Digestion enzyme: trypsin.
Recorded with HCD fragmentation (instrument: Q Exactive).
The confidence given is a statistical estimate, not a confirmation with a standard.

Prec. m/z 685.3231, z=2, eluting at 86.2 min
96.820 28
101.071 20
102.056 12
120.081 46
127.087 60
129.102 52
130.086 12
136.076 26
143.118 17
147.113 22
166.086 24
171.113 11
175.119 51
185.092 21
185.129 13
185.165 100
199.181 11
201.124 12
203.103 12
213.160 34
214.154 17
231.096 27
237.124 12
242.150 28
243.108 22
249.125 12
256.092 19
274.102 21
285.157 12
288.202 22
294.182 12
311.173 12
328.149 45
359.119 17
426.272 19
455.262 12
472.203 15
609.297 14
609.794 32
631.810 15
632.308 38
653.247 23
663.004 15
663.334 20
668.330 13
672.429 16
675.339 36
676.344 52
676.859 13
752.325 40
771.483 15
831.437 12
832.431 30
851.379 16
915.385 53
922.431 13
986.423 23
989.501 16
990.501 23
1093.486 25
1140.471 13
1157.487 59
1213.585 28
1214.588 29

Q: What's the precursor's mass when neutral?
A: A neutral mass of 1368.632 Da follows from (m/z − 1.00728) × 2.

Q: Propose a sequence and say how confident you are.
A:
1. VLGNAYVM(+15.99)DSER - 0.99

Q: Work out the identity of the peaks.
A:
mz,ion
102.056,Imm-E
136.076,Imm-Y
175.119,y1
185.165,a2
213.160,b2
243.108,internal-GNA
285.157,internal-LGN
455.262,b5
752.325,y6
915.385,y7
922.431,y8-CH4SO
986.423,y8
1093.486,y10-CH4SO
1140.471,y10-NH3
1157.487,y10

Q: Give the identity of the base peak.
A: m/z 185.165 corresponds to a2, i.e. the first 2 residues (VL), charge 1+, minus CO.

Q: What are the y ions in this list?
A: y1, y6, y7, y8 and y10.

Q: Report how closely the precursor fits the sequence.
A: Theoretical m/z 685.3245; mass error -2.0 ppm.

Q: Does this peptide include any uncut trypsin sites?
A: No, none.